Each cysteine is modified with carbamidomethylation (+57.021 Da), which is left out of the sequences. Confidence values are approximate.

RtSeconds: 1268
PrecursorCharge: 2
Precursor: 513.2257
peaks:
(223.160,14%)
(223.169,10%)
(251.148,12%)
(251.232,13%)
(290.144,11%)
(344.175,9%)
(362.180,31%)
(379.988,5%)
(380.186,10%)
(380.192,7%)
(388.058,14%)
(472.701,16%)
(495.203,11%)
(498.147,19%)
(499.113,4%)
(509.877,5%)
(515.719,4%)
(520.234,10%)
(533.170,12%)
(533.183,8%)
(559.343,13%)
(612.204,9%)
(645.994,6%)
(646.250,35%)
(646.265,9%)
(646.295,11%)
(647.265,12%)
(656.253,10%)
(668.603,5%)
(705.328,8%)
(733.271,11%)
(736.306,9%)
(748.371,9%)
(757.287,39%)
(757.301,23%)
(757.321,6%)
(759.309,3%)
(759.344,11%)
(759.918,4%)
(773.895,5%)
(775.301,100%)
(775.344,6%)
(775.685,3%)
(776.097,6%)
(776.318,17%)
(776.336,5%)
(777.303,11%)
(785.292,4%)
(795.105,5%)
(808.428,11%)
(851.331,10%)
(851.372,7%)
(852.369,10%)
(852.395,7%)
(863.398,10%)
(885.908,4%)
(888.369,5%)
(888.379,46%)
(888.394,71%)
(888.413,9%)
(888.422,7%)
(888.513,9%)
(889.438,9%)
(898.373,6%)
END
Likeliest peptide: HLELY[Phospho]DR
Est. probability: 99%
Modifications: phosphorylation on Y5
Calculated monoisotopic mass: 1024.4379 Da
Precursor mass error: -1.0 ppm
Source protein: U3 small nucleolar RNA-associated protein 15 homolog (UTP15, Q8TED0)
Residues: 360-366
Species: Homo sapiens
Residues whose order the peaks leave open: none
Marked peaks: 775.301 y5; 888.379 y6; 757.287 y5-H2O; 362.180 b3-H2O; 251.148 b2; 533.170 y3; 290.144 y2; 851.331 b6; 646.265 y4; 736.306 b5; 380.192 b3

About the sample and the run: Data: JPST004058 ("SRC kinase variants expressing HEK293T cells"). Origin (species): Homo sapiens. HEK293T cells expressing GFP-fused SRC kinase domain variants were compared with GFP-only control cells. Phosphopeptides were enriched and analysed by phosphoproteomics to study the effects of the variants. Recorded for this sample: strain: HEK293T; material: cell lysate; extract: TiO2 phosphopeptide enrichment. Cleavage enzyme: trypsin.